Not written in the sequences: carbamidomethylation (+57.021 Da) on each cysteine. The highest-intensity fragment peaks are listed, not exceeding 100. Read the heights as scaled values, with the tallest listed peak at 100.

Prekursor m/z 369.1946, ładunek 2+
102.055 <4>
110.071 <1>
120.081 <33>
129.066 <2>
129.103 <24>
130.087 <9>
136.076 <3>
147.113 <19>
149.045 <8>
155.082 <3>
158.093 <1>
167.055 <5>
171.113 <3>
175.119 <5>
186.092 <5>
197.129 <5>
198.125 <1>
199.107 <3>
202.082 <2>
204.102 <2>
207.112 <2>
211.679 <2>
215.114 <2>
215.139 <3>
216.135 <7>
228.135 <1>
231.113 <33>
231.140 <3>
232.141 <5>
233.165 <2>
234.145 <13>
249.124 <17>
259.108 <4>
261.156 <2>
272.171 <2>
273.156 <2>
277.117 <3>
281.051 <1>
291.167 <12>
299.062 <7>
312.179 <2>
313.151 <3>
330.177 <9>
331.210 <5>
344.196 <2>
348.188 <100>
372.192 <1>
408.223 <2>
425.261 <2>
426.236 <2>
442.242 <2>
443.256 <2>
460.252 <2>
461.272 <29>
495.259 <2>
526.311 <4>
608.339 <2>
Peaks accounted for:
147.113 → y1
234.145 → y2
291.167 → y3
348.188 → y4
461.272 → y5
231.140 → y5^2+
608.339 → y6
277.117 → b2
129.103 → y1-18
130.087 → y1-17
216.135 → y2-18
273.156 → y3-18
330.177 → y4-18
259.108 → b2-18
372.192 → b3-18
102.055 → a1
249.124 → a2
171.113 → int IG
202.082 → int GGS
228.135 → int IGG
120.081 → imm. F
Best match: EFIGGSK
Estimated confidence: 99%
Mods: none
Elemental formula: C33H52N8O11
Precursor mass error: -1.2 ppm
Intensity explained: 69%
Taxon: Clostridioides difficile

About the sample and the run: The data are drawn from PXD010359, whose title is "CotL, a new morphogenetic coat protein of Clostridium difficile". Sampled organism(s): Clostridioides difficile 630. The sample: strain: 630; material: spores; extract: total spore proteins, urea 8 M. Peptides were produced with trypsin as the protease. Peptides were fragmented with HCD and the spectra were recorded on Q Exactive HF.